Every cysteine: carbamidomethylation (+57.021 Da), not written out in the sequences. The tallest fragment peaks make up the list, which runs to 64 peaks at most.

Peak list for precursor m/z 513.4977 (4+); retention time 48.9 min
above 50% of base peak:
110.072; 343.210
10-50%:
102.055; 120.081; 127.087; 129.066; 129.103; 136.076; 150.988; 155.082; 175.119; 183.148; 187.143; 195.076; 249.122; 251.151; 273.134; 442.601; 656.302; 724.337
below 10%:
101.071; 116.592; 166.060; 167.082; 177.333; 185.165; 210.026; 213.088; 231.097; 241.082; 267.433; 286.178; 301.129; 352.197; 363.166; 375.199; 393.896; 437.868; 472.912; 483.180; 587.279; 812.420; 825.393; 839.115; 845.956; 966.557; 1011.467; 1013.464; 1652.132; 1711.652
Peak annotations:
  175.119 y1 +R
  343.210 y3 +PA
  587.279 y5 +ED
  724.337 y6 +H
  825.393 y7 +T
  1011.467 y8 +W
  656.302 y10++ +HY
  437.868 y10+++
  241.082 b2-H2O
  102.055 a1
  231.097 a2
  127.087 internal GP-CO
  155.082 internal GP
  213.088 internal DP
  251.151 internal LH
  273.134 internal HY-CO
  301.129 internal HY
  352.197 internal TLH
  110.072 imm H
  136.076 imm Y
Top hit: EEGPITLHYWTHEDPAR
Probability: 90%
Modifications: none; Molecular formula: C92H131N25O29; Matched intensity: 60%; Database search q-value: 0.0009; Protein match: ABC transporter substrate-binding protein (HMPREF9195_00521, A0AA87NSU5); Location: 27-43; Neutral mass: 2049.962 Da

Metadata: The proteins underwent trypsin digestion. Measurements were performed with Q Exactive as the instrument.